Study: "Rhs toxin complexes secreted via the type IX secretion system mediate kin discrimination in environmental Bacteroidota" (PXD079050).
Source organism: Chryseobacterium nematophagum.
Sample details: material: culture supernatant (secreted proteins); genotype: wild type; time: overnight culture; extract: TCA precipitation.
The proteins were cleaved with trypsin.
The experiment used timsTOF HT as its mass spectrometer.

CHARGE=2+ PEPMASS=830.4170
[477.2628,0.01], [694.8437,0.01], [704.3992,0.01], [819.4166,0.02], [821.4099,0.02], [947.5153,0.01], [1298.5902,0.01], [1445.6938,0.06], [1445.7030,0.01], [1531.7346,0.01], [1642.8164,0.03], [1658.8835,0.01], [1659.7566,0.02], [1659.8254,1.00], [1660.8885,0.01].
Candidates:
  TIGYDYKDINDSKK [90%]
Modified residues: none
Molecular formula: C73H114N18O26
Mass error: +2.6 ppm
Explained intensity: 93%
Protein: RHS repeat protein (D1632_08815, A0A3M7LCD3)
Neutral mass: 1658.819 Da
Residues whose order the peaks leave open: T1-I2, Y4-Y6, I9-N10, S12-K14
Peak annotations: y4 (477.2628), y6 (704.3992), y7 (819.4166), y8 (947.5153), y11++ (694.8437), y12 (1445.6938), b11 (1298.5902), prec-H2O++ (821.4099), prec (1659.8254)